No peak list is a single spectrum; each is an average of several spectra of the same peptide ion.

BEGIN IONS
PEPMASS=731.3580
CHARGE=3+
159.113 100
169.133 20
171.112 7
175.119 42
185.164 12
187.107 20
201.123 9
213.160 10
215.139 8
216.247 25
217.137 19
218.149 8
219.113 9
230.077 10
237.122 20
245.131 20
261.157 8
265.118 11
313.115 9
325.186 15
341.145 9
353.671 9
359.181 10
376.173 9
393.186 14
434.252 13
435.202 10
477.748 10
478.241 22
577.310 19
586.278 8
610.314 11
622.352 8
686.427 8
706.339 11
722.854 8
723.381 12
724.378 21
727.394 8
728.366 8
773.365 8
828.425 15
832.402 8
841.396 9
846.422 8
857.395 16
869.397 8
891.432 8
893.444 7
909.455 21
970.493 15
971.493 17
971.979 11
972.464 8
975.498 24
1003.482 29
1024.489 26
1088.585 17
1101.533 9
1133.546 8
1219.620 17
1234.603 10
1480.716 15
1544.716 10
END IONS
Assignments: 175.119 = y1; 577.310 = y4; 724.378 = y5; 909.455 = y7; 1024.489 = y8; 1544.716 = y12; 841.396 = y13^2; 1003.482 = y16^2; 187.107 = b2; 1480.716 = y12-CH4SO; 971.493 = y16-CH4SO^2; 727.394 = b7-H2O; 728.366 = b7-NH3; 828.425 = b8-CH4SO; 1219.620 = b11-CH4SO; 857.395 = b15-NH3^2; 159.113 = a2; 325.186 = int. PVQ; 706.339 = int. PVQHPM[Oxidation]; 971.979 = y16-CH4SO^2 13C
Assignment: SVPVQHPM[Oxidation]YIDGQFV[Oxidation]TWR [85%]
Modifications: oxidation on M8 and oxidation on V15
Molecular formula: C100H146N26O28S
Calculated mass: 2191.0521 Da
Matched intensity: 46%
Protein match: Lactaldehyde dehydrogenase (aldA, P25553)
Residues: 2-19
Protein's organism: Escherichia coli

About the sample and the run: The specimen is from Escherichia coli. Peptide fragmentation: HCD.